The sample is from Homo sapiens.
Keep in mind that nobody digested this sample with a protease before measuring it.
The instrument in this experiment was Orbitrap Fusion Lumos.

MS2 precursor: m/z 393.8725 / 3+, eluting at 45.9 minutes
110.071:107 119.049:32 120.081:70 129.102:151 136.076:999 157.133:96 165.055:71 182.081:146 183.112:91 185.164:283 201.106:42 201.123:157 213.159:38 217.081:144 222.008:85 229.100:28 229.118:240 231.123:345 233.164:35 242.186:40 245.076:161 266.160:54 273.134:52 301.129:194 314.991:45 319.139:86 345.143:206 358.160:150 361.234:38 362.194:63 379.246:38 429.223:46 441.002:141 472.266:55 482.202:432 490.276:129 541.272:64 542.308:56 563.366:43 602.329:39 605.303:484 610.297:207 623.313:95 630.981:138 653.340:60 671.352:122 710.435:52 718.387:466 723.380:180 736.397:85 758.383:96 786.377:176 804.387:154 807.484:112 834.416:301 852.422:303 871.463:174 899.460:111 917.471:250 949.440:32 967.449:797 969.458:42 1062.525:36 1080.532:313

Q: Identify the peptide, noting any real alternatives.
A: VLDELKHYY (confident, 99%)

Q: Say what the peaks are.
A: immonium H 110.071, immonium Y 136.076, y(1) 182.081, a(2) 185.164, int(LD-CO) 201.123, b(2) 213.159, int(DE-CO) 217.081, int(LD) 229.118, int(LK) 242.186, int(DE) 245.076, int(KH) 266.160, int(HY-CO) 273.134, int(HY) 301.129, y(2) 345.143, int(LDE) 358.160, y(5)^2 362.194, int(LKH) 379.246, int(KHY) 429.223, y(3) 482.202, int(LKHY) 542.308, y(4) 610.297, y(5) 723.380, y(6)-H2O 834.416, y(6) 852.422, y(7)-H2O 949.440, y(7) 967.449, y(8)-H2O 1062.525, y(8) 1080.532

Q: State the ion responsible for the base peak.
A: The ion immonium Y gives the peak at m/z 136.076; it corresponds to the immonium ion of tyrosine.

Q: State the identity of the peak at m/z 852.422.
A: The peak at m/z 852.422 belongs to y(6), i.e. the last 6 residues (ELKHYY), charge 1+.

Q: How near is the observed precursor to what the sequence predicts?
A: The calculated m/z is 393.8730, so the error is -1.3 ppm.

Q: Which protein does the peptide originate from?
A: Mitochondrial proton/calcium exchanger protein (LETM1, O95202), residues 157 to 165.